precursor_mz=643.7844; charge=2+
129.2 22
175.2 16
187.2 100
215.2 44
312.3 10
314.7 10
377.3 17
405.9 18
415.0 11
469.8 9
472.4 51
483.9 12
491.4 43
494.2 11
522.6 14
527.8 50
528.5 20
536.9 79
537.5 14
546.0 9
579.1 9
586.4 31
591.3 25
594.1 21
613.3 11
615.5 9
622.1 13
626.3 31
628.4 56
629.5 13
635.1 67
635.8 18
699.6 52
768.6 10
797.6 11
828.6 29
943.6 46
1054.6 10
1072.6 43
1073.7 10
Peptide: DVEDEAHNTTR
Posterior probability: 0.99
Modifications: none | Chemical formula: C50H79N17O23 | Share of listed intensity explained: 68% | Cleavages seen: 9 of 10 | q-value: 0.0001 | Observed mass: 1285.554 Da | Residues the ladder does not order: none
Marked peaks:
| m/z | ion |
|---|---|
| 175.2 | y1 |
| 377.3 | y3 |
| 491.4 | y4 |
| 628.4 | y5 |
| 699.6 | y6 |
| 828.6 | y7 |
| 415.0 | y7²⁺ |
| 943.6 | y8 |
| 472.4 | y8²⁺ |
| 1072.6 | y9 |
| 536.9 | y9²⁺ |
| 586.4 | y10²⁺ |
| 215.2 | b2 |
| 405.9 | y7-H2O²⁺ |
| 1054.6 | y9-H2O |
| 187.2 | a2 |
| 635.1 | parent-H2O²⁺ |
| 629.5 | y5+i |
| 1073.7 | y9+i |

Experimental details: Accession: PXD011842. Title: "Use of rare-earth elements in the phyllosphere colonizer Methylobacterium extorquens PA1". The sample was sourced from Methylorubrum extorquens PA1. Recorded for this sample: strain: PA1; material: bacterial cells. The digesting enzyme was trypsin. Fragmentation was carried out by HCD, with Orbitrap Fusion as the instrument. Fragment m/z values are accurate only to about 0.5.